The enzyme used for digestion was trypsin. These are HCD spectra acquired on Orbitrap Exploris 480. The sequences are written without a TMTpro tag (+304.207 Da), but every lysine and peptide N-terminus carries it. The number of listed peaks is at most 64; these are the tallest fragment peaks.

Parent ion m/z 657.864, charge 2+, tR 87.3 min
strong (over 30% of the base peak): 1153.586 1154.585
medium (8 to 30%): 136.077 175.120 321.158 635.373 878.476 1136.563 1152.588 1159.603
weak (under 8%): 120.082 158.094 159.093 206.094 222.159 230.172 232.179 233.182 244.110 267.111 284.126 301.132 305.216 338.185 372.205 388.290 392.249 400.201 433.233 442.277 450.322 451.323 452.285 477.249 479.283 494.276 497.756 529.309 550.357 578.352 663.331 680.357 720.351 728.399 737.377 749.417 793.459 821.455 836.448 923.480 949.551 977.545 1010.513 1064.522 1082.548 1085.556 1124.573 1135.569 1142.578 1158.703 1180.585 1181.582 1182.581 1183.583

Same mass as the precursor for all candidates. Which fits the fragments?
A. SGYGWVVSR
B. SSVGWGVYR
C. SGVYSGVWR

Candidate B. The number of matched b and y ions is 3 for A, 14 for B and 3 for C.

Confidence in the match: 0.99
Peak identities: {"136.077": "imm(Y)", "158.094": "y1-NH3", "159.093": "imm(W)", "175.120": "y1", "301.132": "int(GWG)", "305.216": "intact tag", "321.158": "y2-NH3", "338.185": "y2", "392.249": "b1", "400.201": "int(VGWG)", "477.249": "y4-NH3", "479.283": "b2", "494.276": "y4", "550.357": "a3", "578.352": "b3", "635.373": "b4", "663.331": "y5-NH3", "680.357": "y5", "720.351": "y6-NH3", "737.377": "y6", "793.459": "a5", "821.455": "b5", "836.448": "y7", "878.476": "b6", "923.480": "y8", "949.551": "a7", "977.545": "b7"}